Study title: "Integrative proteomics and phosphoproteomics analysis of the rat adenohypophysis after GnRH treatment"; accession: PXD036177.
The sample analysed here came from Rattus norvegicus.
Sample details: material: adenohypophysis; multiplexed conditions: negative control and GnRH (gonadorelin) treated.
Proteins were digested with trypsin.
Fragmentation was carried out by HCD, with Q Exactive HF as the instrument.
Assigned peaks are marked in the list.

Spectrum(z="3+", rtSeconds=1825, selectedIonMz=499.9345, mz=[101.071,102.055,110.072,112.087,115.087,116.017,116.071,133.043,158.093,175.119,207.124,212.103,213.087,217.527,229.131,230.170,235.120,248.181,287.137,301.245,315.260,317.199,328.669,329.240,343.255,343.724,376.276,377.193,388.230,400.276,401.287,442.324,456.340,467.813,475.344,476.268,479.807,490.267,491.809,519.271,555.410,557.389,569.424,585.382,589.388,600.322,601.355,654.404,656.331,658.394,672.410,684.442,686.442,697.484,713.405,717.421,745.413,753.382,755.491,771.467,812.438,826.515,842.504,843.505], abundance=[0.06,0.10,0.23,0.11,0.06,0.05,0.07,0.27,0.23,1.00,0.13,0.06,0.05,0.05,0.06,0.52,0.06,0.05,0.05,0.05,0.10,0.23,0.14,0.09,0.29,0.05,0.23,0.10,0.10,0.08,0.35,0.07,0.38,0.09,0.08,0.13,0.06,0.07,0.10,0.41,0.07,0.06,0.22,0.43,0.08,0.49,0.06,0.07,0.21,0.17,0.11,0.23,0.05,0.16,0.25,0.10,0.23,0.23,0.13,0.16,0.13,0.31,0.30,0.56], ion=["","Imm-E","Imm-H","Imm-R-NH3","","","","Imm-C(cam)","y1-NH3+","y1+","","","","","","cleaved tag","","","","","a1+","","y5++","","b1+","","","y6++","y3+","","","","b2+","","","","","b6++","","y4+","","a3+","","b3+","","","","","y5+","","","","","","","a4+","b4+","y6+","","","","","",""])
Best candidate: (+229.16)-LLEC(+57.02)PHMNVR [0.99]
Calculated mass: 1496.7795 Da
Intensity explained: 47%
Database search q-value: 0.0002
Precursor neutral mass: 1496.782 Da
Residues whose order the peaks leave open: N8-V9